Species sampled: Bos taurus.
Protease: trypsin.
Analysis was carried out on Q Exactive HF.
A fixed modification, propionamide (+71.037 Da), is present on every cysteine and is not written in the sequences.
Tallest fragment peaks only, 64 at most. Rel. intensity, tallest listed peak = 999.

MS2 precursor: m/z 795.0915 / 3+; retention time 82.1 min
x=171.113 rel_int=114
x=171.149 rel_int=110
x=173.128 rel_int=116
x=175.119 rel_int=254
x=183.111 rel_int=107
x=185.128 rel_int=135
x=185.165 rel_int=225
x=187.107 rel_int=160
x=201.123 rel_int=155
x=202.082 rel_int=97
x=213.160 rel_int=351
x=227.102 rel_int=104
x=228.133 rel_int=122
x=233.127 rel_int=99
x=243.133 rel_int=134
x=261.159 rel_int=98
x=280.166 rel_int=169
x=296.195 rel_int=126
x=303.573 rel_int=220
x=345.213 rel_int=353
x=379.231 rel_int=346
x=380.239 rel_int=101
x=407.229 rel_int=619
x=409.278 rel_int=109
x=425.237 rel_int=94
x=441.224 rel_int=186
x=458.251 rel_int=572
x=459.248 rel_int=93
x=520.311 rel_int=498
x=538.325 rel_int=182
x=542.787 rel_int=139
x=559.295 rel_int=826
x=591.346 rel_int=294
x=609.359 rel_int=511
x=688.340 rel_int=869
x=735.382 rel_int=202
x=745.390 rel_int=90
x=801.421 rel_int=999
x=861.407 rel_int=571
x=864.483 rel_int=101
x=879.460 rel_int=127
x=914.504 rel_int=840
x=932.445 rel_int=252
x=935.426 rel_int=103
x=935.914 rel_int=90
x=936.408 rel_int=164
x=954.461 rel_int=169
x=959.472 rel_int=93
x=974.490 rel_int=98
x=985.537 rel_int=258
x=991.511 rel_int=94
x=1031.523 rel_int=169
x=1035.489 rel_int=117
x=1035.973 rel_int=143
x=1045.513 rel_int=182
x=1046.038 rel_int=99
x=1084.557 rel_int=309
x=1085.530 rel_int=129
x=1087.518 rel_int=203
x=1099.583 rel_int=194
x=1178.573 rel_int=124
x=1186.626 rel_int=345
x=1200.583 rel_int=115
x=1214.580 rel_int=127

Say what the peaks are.
175.119 y1, 458.251 y3, 559.295 y4, 688.340 y5, 801.421 y6, 914.504 y7, 985.537 y8, 1099.583 y9, 1186.626 y10, 227.102 b2, 425.237 b4, 538.325 b5, 609.359 b6, 864.483 b9, 1084.557 b11, 441.224 y3-NH3, 879.460 y16-NH3++, 407.229 b4-H2O, 520.311 b5-H2O, 591.346 b6-H2O, 171.113 internal GL, 173.128 internal LS-CO, 183.111 internal LS-H2O, 185.128 internal LA, 185.165 internal VL-CO, 201.123 internal LS, 202.082 internal SN, 213.160 internal VL, 243.133 internal LE, 296.195 internal PVV, 409.278 internal PVVL

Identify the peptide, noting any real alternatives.
EPVVLAPGTYGLSNALLETPWR
Certainty: 0.99

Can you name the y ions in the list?
y1, y3, y4, y5, y6, y7, y8, y9 and y10.

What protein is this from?
Transport and Golgi organization protein 2 homolog (TANGO2, Q29RZ5), residues 144 to 165.

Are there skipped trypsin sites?
No, none.

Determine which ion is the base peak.
That's y6 at m/z 801.421, in other words the last 6 residues (LETPWR), charge 1+.